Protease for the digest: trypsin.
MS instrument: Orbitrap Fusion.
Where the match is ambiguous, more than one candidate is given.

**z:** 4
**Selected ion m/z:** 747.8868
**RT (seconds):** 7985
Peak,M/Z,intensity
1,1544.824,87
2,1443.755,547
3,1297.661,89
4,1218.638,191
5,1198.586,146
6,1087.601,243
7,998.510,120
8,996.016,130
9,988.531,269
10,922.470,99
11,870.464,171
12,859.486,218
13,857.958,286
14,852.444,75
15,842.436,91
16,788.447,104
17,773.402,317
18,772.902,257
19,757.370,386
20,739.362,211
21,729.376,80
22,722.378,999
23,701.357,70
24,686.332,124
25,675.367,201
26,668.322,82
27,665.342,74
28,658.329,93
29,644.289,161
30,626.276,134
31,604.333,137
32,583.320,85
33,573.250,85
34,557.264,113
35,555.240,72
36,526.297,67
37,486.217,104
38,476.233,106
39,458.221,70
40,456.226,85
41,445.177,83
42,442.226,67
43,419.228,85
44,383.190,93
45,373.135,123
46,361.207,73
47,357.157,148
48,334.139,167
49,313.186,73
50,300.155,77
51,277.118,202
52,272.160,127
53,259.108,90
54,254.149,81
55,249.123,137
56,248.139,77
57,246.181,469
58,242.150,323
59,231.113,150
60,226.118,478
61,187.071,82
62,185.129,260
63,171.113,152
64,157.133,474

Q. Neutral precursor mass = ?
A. 2987.518 Da, calculated as (m/z − 1.00728) × 4.

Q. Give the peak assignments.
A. 246.181 y2 | 361.207 y3 | 476.233 y4 | 604.333 y5 | 675.367 y6 | 788.447 y7 | 859.486 y8 | 988.531 y9 | 1087.601 y10 | 1218.638 y11 | 1443.755 y13 | 722.378 y13++ | 772.902 y14++ | 857.958 y16++ | 922.470 y17++ | 996.016 y18++ | 185.129 b2 | 242.150 b3 | 313.186 b4 | 442.226 b5 | 557.264 b6 | 644.289 b7 | 757.370 b8 | 870.464 b9 | 998.510 b10 | 458.221 y4-H2O | 665.342 y12-NH3++ | 626.276 b7-H2O | 739.362 b8-H2O | 852.444 b9-H2O | 157.133 a2 | 729.376 a8 | 171.113 LG internal | 187.071 EG internal | 226.118 PQ internal | 249.123 FE-CO internal | 254.149 GLT-H2O internal | 259.108 FE-H2O internal | 272.160 GLT internal | 277.118 FE internal | 300.155 EGL internal | 334.139 FEG internal | 357.157 PQM internal | 373.135 GAED internal | 456.226 PQMV internal | 773.402 y14++ isotope

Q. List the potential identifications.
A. ALGAEDSLIQFEGLTPQMVEALAKDDVK, probability 99%